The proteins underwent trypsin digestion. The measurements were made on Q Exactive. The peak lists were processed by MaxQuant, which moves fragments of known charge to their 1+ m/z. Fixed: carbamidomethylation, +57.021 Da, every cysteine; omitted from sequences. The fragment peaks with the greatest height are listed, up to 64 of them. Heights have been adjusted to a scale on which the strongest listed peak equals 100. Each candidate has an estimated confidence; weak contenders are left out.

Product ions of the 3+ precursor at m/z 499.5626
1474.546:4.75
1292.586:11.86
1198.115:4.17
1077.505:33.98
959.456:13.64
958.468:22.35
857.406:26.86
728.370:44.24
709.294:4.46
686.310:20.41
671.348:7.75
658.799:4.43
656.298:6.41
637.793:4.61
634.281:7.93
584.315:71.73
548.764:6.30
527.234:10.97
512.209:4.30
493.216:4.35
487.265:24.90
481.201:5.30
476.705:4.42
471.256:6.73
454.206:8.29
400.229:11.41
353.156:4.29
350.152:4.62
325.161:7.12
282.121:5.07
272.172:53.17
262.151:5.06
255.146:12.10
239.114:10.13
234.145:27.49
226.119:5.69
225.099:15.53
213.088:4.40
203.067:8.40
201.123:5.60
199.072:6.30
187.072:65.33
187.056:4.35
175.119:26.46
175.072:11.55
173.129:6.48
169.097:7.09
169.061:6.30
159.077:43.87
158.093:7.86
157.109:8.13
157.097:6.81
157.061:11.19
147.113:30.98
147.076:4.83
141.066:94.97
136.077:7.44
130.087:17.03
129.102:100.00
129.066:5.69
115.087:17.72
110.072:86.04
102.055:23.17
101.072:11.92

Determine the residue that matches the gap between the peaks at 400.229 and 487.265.
The interval measures 87.036 and matches serine (S), residue mass 87.032.

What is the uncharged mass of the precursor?
Using (m/z − 1.00728) × 3, the mass is 1495.666 Da.

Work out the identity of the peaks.
y1 = 175.119 | y2 = 272.172 | y3 = 400.229 | y4 = 487.265 | y5 = 584.315 | y6 = 671.348 | y7 = 728.370 | y8 = 857.406 | y9 = 958.468 | b2 = 187.072 | y1-18 = 157.109 | y1-17 = 158.093 | y2-17 = 255.146 | y10-18 = 1077.505 | b2-18 = 169.061 | a2 = 159.077 | internal AG = 129.066 | internal SH = 225.099 | internal QP = 226.119 | internal HT = 239.114 | internal GSH = 282.121 | internal AGSH = 353.156 | imm Q = 101.072 | imm E = 102.055 | imm H = 110.072

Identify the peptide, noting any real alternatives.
{"ADAGSHTEGSPSQPR": 0.99}

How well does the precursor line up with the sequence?
Calculated m/z: 499.5623; error: +0.5 ppm.

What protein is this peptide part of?
Zinc finger protein castor homolog 1 (CASZ1, Q86V15), residues 48 to 62.

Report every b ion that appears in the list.
b2.